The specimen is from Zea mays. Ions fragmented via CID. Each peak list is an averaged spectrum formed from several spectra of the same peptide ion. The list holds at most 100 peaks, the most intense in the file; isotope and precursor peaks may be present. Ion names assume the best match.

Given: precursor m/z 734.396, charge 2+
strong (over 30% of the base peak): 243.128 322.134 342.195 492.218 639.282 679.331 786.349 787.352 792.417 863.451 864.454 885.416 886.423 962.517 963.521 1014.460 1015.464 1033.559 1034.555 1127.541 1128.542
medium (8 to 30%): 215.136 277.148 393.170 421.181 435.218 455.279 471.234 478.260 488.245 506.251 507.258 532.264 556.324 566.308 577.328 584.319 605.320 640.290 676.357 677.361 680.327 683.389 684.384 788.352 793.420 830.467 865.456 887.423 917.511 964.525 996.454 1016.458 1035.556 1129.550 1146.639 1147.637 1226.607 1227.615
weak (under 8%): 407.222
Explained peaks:
| m/z | ion |
|---|---|
| 532.26 | y4 |
| 679.33 | y5 +F |
| 792.42 | y6 +L |
| 863.45 | y7 +A |
| 962.52 | y8 +V |
| 1033.56 | y9 +A |
| 1146.64 | y10 +L |
| 322.13 | b3 +TGY |
| 435.22 | b4 +L |
| 506.25 | b5 +A |
| 605.32 | b6 +V |
| 676.36 | b7 +A |
| 488.25 | b5-H2O |
| 407.22 | a4 |
| 478.26 | a5 |
| 577.33 | a6 |
| 507.26 | b5 isotope |
| 680.33 | y5 isotope |
| 793.42 | y6 isotope |
| 864.45 | y7 isotope |
| 865.46 | y7 2nd isotope |
| 963.52 | y8 isotope |
| 964.53 | y8 2nd isotope |
| 1034.56 | y9 isotope |
| 1035.56 | y9 2nd isotope |
| 1147.64 | y10 isotope |
Candidate peptides:
1. TGYLAVALFLDER (confidence 99%)
Mods: none | Elemental formula: C68H106N16O20 | Residues whose order the peaks leave open: T1-Y3, L10-R13